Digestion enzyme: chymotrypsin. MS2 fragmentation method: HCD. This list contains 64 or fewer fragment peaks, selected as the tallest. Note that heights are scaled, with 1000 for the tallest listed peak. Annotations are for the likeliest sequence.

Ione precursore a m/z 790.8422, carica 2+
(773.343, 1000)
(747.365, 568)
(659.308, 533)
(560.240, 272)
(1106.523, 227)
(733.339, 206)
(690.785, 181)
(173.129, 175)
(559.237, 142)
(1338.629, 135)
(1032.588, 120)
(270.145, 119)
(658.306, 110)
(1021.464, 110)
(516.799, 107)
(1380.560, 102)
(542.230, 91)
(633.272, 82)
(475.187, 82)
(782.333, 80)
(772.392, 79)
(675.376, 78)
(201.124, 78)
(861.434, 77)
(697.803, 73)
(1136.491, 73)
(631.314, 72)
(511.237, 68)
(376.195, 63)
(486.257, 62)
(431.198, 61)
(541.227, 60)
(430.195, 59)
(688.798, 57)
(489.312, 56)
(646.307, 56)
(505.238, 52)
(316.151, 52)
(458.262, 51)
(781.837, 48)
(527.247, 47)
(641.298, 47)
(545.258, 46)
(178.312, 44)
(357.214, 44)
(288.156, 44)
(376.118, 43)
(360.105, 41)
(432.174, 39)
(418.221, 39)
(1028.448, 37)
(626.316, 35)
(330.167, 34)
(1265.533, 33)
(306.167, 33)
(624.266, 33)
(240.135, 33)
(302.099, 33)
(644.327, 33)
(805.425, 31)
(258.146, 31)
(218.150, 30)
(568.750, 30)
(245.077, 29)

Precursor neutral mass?
In daltons, 1579.670, from (m/z − 1.00728) × 2.

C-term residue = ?
Tryptophan, symbol W.

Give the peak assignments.
y3 +GRW = 418.22; y5 +NN = 646.31; y6 +S = 733.34; y7 +K = 861.43; y8 +C(+57.02) = 1021.46; y8^2 = 511.24; y9 +D = 1136.49; y9^2 = 568.75; y10 +E = 1265.53; y10^2 = 633.27; y11 +D = 1380.56; y11^2 = 690.79; b2 +SI = 201.12; b3 +D = 316.15; b12^2 = 688.80; y9-NH3^2 = 560.24; y10-H2O^2 = 624.27; a2 = 173.13; a3 = 288.16; prec-H2O^2 = 781.84; prec-NH3^2 = 782.33; int(DED) = 360.11

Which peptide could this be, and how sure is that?
SIDEDC(+57.02)KSNNGRW - 0.99

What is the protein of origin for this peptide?
Uromodulin (UMOD, P07911), residues 301 to 313.